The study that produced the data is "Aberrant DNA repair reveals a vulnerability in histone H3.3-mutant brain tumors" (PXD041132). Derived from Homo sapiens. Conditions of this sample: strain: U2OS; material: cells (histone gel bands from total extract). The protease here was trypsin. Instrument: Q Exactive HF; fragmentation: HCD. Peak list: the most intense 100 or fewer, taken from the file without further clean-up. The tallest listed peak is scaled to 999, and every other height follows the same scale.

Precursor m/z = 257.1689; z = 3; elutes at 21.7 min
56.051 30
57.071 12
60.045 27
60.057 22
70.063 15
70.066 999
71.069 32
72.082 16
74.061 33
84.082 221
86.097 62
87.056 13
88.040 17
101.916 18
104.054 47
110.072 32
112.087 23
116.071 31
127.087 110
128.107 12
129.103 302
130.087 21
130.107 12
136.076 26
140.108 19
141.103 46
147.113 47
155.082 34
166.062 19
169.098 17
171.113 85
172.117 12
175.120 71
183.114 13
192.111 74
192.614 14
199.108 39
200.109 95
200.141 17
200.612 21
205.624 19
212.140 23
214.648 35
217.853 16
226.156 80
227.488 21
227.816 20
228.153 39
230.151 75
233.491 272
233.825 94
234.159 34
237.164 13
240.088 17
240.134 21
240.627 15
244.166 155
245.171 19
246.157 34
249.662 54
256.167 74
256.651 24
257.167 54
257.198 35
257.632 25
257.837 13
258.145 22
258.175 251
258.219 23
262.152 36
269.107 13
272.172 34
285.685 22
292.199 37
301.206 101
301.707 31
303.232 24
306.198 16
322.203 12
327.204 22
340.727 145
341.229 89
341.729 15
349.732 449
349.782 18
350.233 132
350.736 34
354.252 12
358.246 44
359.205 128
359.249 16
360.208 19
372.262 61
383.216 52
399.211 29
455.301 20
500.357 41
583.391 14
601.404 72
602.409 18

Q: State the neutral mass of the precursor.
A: 768.485 Da [(m/z − 1.00728) × 3].

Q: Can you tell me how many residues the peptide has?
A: Length: 7 residues.

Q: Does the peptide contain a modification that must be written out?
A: No, nothing to report.

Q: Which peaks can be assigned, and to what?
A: y1 at 147.11; y1^2+ at 74.06; y2 at 244.17; y3 at 372.26; y4 at 500.36; y5 at 601.40; y5^2+ at 301.21; y6^2+ at 349.73; y6^3+ at 233.49; b2 at 169.10; y1-H2O at 129.10; y1-NH3 at 130.09; y2-H2O at 226.16; y3-H2O at 354.25; y5-H2O at 583.39; y5-H2O^2+ at 292.20; y6-H2O^2+ at 340.73; a2 at 141.10; precursor^3+ at 257.17; internal-PT-CO at 171.11; internal-PT at 199.11; internal-TK-H2O at 212.14; internal-TK at 230.15; internal-KK at 257.20; internal-PTK at 327.20; internal-TKK at 358.25; internal-PTKK at 455.30; immonium P at 70.07; immonium K-NH3 at 84.08; immonium P isotope at 71.07; y1-H2O isotope at 130.11; internal-PT-CO isotope at 172.12; y6^3+ isotope at 233.83; y6^3+ 2nd isotope at 234.16; y2 isotope at 245.17; y5^2+ isotope at 301.71; y6-H2O^2+ isotope at 341.23; y6-H2O^2+ 2nd isotope at 341.73; y6^2+ isotope at 350.23; y6^2+ 2nd isotope at 350.74; internal-TKK isotope at 359.25; y5 isotope at 602.41

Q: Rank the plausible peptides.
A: APTKKPK (prob. 99%)